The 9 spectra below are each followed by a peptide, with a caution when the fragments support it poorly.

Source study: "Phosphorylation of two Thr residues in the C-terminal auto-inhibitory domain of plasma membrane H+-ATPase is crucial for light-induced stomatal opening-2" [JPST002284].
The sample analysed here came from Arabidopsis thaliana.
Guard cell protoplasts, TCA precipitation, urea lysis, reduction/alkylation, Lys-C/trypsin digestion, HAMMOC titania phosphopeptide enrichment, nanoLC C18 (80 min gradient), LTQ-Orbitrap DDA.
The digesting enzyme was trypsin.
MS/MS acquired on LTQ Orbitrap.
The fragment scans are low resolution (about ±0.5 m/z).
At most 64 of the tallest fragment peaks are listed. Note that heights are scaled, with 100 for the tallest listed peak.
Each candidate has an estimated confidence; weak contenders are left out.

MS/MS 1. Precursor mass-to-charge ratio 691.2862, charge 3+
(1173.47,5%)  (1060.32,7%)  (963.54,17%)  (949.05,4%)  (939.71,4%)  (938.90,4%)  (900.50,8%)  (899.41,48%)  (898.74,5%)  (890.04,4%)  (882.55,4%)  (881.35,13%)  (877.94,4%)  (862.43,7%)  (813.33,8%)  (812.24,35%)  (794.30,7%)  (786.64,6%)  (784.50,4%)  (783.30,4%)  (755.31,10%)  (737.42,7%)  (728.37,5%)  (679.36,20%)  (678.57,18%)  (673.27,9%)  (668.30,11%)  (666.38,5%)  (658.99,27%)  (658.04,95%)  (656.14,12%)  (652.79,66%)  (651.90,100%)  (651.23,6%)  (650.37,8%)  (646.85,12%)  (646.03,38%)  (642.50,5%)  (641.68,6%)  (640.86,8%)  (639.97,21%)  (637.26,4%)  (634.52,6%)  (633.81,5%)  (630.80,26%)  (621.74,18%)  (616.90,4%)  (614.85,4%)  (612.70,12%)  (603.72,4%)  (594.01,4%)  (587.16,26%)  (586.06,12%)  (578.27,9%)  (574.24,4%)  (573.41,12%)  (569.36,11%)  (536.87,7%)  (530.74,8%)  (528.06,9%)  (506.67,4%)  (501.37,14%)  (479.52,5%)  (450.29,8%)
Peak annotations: {"501.37": "y4", "668.30": "y5", "755.31": "y6", "812.24": "y7", "899.41": "y8", "614.85": "y11^2", "877.94": "y17^2", "530.74": "b11^2", "1173.47": "b12", "587.16": "b12^2", "630.80": "b13^2", "963.54": "b19^2", "794.30": "y7-H2O", "881.35": "y8-H2O", "578.27": "b12-H2O^2", "621.74": "b13-H2O^2", "813.33": "y7 M+1", "882.55": "y8-H2O M+1", "900.50": "y8 M+1"}
Peptide call: STEGSSHASSEISGSS[Phospho]PQEK
Posterior probability: 95%

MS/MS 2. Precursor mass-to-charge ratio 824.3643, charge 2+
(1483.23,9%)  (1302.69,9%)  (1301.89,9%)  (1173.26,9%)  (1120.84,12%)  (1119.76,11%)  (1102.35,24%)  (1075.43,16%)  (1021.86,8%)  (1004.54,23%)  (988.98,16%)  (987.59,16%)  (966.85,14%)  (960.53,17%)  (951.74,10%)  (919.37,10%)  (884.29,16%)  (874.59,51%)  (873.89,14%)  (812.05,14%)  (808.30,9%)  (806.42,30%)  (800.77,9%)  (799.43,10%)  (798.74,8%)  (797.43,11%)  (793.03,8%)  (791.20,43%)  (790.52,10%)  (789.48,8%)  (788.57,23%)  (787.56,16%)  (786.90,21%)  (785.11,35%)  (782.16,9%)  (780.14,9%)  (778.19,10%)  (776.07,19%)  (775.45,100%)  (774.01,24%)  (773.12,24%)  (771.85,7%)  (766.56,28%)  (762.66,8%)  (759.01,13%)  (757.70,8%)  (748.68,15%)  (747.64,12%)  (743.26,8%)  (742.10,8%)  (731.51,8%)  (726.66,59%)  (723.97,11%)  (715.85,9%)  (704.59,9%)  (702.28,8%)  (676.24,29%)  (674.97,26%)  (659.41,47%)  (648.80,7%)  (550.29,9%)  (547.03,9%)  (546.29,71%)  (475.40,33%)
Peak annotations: {"475.40": "y4", "546.29": "y5", "659.41": "y6", "787.56": "y7", "874.59": "y8", "987.59": "y9", "723.97": "y12^2", "1102.35": "b9", "676.24": "b6-H3PO4", "1004.54": "b9-H3PO4", "1075.43": "b10-H3PO4", "775.45": "prec-H3PO4^2"}
Peptide call: NSYS[Phospho]ELSQIAEQAK
Posterior probability: 90%
Close rivals: NS[Phospho]YSELSQIAEQAK - 10%
The doubt is over which residue is modified.

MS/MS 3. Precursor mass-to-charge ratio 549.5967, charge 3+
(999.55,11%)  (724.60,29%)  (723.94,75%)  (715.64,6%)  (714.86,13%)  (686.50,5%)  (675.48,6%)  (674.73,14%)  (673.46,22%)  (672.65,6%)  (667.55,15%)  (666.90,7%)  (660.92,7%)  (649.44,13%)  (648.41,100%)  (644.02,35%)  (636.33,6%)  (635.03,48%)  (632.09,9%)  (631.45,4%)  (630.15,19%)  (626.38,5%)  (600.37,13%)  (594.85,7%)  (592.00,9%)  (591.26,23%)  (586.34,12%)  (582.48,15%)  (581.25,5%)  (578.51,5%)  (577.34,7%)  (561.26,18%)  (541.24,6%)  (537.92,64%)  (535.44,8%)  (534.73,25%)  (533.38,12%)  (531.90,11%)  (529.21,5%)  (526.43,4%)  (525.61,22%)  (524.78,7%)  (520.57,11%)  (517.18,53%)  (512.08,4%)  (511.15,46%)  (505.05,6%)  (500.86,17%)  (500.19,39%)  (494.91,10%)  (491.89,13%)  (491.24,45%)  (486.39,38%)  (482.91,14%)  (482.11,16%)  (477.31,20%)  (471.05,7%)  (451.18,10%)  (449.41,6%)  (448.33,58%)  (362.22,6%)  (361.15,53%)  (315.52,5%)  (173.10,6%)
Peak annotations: {"361.15": "y3", "448.33": "y4", "561.26": "y5", "648.41": "y6", "586.34": "y10^2", "630.15": "y11^2", "673.46": "y12^2", "723.94": "y13^2", "999.55": "b9", "500.19": "b9^2", "600.37": "b11^2", "644.02": "b12^2", "672.65": "b13^2", "577.34": "y10-H2O^2", "714.86": "y13-H2O^2", "451.18": "b9-H3PO4^2", "491.24": "b9-H2O^2", "494.91": "b10-H3PO4^2", "534.73": "b10-H2O^2", "591.26": "b11-H2O^2", "594.85": "b12-H3PO4^2", "635.03": "b12-H2O^2", "173.10": "a2", "517.18": "prec-H3PO4^3", "362.22": "y3 M+1", "449.41": "y4 M+1", "649.44": "y6 M+1"}
Peptide call: SLTSSRS[Phospho]SISLSGER
Posterior probability: 60%
Close rivals: SLTSSRSS[Phospho]ISLSGER - 30%; SLTSS[Phospho]RSSISLSGER - 5%
The doubt is over which residue is modified.

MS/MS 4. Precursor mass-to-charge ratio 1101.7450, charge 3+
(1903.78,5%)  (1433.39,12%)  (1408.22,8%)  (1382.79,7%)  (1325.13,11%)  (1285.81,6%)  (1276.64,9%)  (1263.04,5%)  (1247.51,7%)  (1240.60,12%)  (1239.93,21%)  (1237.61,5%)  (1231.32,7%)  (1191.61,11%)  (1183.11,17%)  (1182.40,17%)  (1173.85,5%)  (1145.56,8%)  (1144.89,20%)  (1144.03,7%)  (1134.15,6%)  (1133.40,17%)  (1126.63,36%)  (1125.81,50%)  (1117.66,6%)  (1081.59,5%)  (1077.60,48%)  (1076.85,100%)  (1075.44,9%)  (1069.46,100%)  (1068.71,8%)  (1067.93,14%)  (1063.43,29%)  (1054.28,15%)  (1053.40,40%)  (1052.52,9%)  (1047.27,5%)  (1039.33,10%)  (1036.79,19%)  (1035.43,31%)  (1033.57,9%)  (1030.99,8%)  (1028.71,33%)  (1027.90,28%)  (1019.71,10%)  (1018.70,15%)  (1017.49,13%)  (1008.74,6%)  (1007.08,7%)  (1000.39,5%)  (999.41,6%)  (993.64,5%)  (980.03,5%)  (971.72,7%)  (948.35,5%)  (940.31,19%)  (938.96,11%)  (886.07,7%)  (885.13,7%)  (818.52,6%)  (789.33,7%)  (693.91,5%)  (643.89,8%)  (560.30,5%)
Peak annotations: {"560.30": "y4", "818.52": "y6", "643.89": "y10^2", "1125.81": "y18^2", "1182.40": "y19^2", "1239.93": "y20^2", "1325.13": "y22^2", "1382.79": "y23^2", "1433.39": "y24^2", "1039.33": "y26^3", "940.31": "b9", "1053.40": "b10", "980.03": "y16-H3PO4^2", "1133.40": "y19-H3PO4^2", "1035.43": "b10-H2O", "1028.71": "y16^2 or y17-H3PO4^2", "1069.46": "prec-H3PO4^3", "1054.28": "b10 M+1"}
Peptide call: STSYTDGIDLPPS[Phospho]DEEDDGES[Phospho]DEEERQK
Posterior probability: 90%

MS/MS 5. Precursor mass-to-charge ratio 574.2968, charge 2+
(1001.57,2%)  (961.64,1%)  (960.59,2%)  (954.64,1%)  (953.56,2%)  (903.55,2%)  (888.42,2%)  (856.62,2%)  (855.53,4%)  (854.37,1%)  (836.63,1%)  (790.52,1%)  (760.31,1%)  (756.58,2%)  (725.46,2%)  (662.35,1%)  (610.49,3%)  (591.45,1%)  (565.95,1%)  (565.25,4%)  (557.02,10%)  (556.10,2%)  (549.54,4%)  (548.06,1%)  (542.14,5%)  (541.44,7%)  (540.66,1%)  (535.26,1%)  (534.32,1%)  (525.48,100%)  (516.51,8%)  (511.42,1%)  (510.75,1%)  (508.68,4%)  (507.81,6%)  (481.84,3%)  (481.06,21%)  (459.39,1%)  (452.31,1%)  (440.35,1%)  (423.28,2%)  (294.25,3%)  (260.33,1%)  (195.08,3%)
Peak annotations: {"459.39": "y4", "953.56": "y8", "195.08": "b2", "294.25": "b3", "423.28": "b4", "1001.57": "b9", "541.44": "y5-NH3", "756.58": "y7-H3PO4", "855.53": "y8-H3PO4", "591.45": "b6-H3PO4", "662.35": "b7-H3PO4", "790.52": "b8-H3PO4", "903.55": "b9-H3PO4", "525.48": "prec-H3PO4^2", "856.62": "y8-H3PO4 M+1", "954.64": "y8 M+1"}
Peptide call: GHVES[Phospho]VAKLK
Posterior probability: 99%

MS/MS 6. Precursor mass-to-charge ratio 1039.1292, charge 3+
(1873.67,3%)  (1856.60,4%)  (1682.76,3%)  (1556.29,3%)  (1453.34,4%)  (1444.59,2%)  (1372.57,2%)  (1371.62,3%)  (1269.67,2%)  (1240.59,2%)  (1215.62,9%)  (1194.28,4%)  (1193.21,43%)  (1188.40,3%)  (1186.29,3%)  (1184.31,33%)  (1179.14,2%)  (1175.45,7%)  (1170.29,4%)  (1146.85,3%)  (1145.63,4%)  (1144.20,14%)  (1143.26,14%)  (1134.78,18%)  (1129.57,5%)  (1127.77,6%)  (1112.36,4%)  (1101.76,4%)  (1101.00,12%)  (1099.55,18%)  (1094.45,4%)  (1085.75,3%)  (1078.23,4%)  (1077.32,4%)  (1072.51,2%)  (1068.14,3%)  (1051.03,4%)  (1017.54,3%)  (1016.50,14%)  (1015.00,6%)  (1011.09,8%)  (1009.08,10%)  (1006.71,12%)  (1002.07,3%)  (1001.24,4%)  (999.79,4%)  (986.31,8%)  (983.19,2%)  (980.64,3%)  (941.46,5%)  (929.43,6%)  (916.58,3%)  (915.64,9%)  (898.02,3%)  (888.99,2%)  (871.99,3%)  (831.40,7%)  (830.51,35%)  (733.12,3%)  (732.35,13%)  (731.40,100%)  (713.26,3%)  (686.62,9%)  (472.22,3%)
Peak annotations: {"731.40": "y7", "830.51": "y8", "929.43": "y9", "1016.50": "y10", "1145.63": "y11", "1009.08": "y18^2", "1101.00": "y20^2", "1215.62": "y22^2", "686.62": "b6", "915.64": "b8", "1099.55": "b10", "1444.59": "b13", "1143.26": "b20^2", "1193.21": "b21^2", "1134.78": "b20-H2O^2", "1184.31": "b21-H2O^2", "1006.71": "prec-H3PO4^3", "732.35": "y7 M+1", "831.40": "y8 M+1", "916.58": "b8 M+1", "1017.54": "y10 M+1"}
Peptide call: DKLSEITQAIDDDDT[Phospho]DDESVVPTSGELK
Posterior probability: 85%

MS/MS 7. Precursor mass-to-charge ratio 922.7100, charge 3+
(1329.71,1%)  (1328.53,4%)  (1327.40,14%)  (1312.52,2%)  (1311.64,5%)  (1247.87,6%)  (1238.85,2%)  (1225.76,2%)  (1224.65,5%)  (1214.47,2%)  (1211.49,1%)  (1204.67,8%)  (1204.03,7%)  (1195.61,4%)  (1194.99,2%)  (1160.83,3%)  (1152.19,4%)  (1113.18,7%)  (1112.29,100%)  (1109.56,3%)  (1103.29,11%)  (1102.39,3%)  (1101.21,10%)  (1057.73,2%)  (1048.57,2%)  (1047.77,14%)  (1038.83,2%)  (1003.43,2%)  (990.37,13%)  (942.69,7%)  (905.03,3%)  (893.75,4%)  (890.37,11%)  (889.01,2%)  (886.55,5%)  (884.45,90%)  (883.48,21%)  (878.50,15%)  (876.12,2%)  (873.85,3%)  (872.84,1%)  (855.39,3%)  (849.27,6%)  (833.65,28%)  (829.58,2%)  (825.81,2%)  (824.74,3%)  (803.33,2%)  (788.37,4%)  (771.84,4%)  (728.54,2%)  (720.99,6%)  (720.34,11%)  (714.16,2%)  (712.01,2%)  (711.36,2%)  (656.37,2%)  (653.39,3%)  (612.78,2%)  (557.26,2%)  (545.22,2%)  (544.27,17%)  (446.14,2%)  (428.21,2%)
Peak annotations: {"544.27": "y5", "788.37": "y7", "1327.40": "y12", "771.84": "y14^2", "829.58": "y15^2", "653.39": "b6", "883.48": "b8", "1109.56": "b10", "1224.65": "b11", "1311.64": "b12", "656.37": "b12^2", "720.34": "b13^2", "833.65": "b15^2", "990.37": "b18^2", "1047.77": "b19^2", "1112.29": "b20^2", "1204.03": "b22^2", "1003.43": "y10-H3PO4", "1103.29": "b20-H2O^2", "890.37": "prec-H3PO4^3", "545.22": "y5 M+1", "1225.76": "b11 M+1", "1312.52": "b12 M+1", "1328.53": "y12 M+1"}
Peptide call: KPNPSETEPEDSKPEPSEDEPSSSS[Phospho]
Posterior probability: 50%
Close rivals: KPNPSETEPEDSKPEPSEDEPSSS[Phospho]S - 25%; KPNPSETEPEDSKPEPSEDEPSS[Phospho]SS - 15%; KPNPSETEPEDSKPEPSEDEPS[Phospho]SSS - 5%
The doubt is over which residue is modified.

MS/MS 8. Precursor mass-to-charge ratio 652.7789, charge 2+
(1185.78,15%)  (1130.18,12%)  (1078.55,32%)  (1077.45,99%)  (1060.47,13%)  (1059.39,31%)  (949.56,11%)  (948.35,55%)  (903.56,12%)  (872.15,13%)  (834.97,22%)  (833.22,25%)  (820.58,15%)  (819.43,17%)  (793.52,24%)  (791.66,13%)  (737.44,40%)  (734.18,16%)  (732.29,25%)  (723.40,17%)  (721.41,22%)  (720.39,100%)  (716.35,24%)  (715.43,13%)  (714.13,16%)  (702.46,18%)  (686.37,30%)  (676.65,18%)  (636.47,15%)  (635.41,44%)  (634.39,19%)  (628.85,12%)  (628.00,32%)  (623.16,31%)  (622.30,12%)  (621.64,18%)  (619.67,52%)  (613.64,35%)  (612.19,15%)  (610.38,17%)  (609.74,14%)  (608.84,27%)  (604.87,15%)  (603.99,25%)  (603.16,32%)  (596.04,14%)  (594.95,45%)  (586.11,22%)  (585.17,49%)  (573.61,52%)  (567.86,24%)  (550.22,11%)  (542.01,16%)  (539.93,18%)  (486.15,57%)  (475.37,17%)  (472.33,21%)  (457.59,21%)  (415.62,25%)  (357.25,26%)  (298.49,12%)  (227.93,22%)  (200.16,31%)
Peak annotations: {"486.15": "y4", "720.39": "y6", "833.22": "y7", "948.35": "y8", "1077.45": "y9", "227.93": "b2", "357.25": "b3", "472.33": "b4", "585.17": "b5", "732.29": "b6", "819.43": "b7", "622.30": "y6-H3PO4", "200.16": "a2", "586.11": "b5 M+1", "721.41": "y6 M+1", "1078.55": "y9 M+1"}
Peptide call: NIEDIFSSGS[Phospho]R
Posterior probability: 65%
Close rivals: NIEDIFSS[Phospho]GSR - 30%
The doubt is over which residue is modified.

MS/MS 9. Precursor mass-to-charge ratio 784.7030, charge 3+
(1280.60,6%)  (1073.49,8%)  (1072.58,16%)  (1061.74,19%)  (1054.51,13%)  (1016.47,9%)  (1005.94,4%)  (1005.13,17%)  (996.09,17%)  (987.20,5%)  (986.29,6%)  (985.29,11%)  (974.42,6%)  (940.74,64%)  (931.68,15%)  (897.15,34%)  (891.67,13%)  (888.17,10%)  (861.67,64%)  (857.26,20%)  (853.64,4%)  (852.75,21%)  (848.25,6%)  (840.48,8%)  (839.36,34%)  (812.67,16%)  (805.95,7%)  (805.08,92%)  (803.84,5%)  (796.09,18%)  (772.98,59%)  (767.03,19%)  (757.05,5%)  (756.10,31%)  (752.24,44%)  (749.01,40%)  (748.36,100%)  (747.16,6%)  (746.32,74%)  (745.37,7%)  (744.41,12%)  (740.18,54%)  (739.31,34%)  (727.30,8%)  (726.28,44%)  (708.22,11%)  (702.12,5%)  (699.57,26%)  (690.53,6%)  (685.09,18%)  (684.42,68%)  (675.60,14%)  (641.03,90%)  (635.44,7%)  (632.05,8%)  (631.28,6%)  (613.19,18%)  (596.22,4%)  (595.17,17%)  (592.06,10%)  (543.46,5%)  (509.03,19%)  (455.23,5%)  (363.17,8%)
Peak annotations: {"363.17": "y3", "690.53": "y6", "1016.47": "y9", "509.03": "y9^2", "1280.60": "y11", "641.03": "y11^2", "684.42": "y12^2", "748.36": "y13^2", "805.08": "y14^2", "861.67": "y15^2", "940.74": "y17^2", "1005.13": "y18^2", "1061.74": "y19^2", "631.28": "b6", "744.41": "b7", "1072.58": "b10", "543.46": "y10-H3PO4^2", "635.44": "y12-H3PO4^2", "699.57": "y13-H3PO4^2", "756.10": "y14-H3PO4^2", "796.09": "y14-H2O^2", "812.67": "y15-H3PO4^2", "848.25": "y16-H3PO4^2", "891.67": "y17-H3PO4^2", "931.68": "y17-H2O^2", "455.23": "b4-H2O", "613.19": "b6-H2O", "592.06": "y11-H3PO4^2 or y10^2", "708.22": "y19^3 or b13-H2O^2", "726.28": "b14-H3PO4^2 or b7-H2O", "897.15": "y16^2 or b17-H3PO4^2", "1054.51": "b20-H3PO4^2 or b10-H2O", "752.24": "prec-H3PO4^3", "745.37": "b7 M+1", "1073.49": "b10 M+1"}
Peptide call: ETLESALLKSPS[Phospho]PDNNNVSEK
Posterior probability: 90%